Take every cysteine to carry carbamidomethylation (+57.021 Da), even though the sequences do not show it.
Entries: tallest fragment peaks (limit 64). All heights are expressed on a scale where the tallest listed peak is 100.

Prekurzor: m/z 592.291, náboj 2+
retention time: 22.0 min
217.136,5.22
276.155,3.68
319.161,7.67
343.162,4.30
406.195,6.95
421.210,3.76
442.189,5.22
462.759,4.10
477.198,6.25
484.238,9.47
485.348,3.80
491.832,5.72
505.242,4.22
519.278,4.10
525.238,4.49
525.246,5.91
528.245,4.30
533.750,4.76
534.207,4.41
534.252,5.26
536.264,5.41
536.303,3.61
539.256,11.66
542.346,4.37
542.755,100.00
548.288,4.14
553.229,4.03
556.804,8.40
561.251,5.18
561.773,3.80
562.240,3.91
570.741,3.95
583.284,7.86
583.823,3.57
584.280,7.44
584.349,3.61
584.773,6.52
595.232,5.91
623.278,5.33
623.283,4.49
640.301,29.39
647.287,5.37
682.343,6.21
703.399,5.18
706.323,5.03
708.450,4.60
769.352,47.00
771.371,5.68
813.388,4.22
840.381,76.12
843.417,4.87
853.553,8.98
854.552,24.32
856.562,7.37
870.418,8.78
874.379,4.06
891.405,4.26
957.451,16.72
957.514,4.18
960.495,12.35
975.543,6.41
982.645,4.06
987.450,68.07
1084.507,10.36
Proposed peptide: VPFAETNSYR (99%)
Monoisotopic mass: 1182.5669 Da; Matched intensity: 54%; Observed mass: 1182.567 Da; Residues the ladder does not order: N7-R10
Peak identities:
ion	m/z
y9²⁺	542.755
y7	840.381
y8	987.450
y6	769.352
y5	640.301
y4	539.256
y9	1084.507
p-H2O²⁺	583.284
y5-NH3	623.278
y9-H2O²⁺+i	534.252
y9-H2O²⁺	533.750

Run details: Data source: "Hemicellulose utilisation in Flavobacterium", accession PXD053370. Species sampled: Flavobacterium sp. F52. Experimental condition: strain: DSM2064 (UW101); material: whole cells; medium: minimal A medium with xyloglucan. The enzyme used for digestion was trypsin. Note that the instrument was Orbitrap Fusion.